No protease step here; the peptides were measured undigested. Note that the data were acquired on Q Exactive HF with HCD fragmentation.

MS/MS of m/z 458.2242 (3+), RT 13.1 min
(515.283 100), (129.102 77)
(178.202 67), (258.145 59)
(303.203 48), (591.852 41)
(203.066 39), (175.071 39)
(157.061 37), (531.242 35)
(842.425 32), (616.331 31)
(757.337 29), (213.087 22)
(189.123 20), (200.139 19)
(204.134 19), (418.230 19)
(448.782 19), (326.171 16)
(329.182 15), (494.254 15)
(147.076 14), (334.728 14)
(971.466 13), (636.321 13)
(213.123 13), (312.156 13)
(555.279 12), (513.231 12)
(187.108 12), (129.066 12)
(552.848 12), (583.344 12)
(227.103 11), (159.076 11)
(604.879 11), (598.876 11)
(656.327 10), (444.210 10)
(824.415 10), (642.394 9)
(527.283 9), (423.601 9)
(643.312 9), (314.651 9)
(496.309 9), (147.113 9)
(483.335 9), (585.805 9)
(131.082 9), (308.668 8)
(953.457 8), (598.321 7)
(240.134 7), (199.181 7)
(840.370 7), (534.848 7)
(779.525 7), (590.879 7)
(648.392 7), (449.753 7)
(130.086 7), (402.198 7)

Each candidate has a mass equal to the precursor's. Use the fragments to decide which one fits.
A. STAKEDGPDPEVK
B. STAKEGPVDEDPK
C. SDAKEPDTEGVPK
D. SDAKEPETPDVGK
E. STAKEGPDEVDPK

The answer is SDAKEPETPDVGK, option D. Matches (b and y ions) = 2 for A, 2 for B, 9 for C, 17 for D and 2 for E.

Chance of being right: 0.99
Peak labels:
ion	m/z
y1	147.113
y2	204.134
y3	303.203
y4	418.230
y5	515.283
y5 2+	258.145
y6	616.331
y6 2+	308.668
y8	842.425
y9	971.466
y11 2+	585.805
y12 2+	643.312
b2	203.066
b4	402.198
b5	531.242
b6 2+	314.651
b7	757.337
y1-H2O	129.102
y1-NH3	130.086
y2-NH3	187.108
y6-H2O	598.321
y8-H2O	824.415
y9-H2O	953.457
b5-H2O	513.231
b8-H2O	840.370
a2	175.071
int AK	200.139
int PD	213.087
int EP	227.103
int PDV	312.156
int AKE	329.182
int DAKE	444.210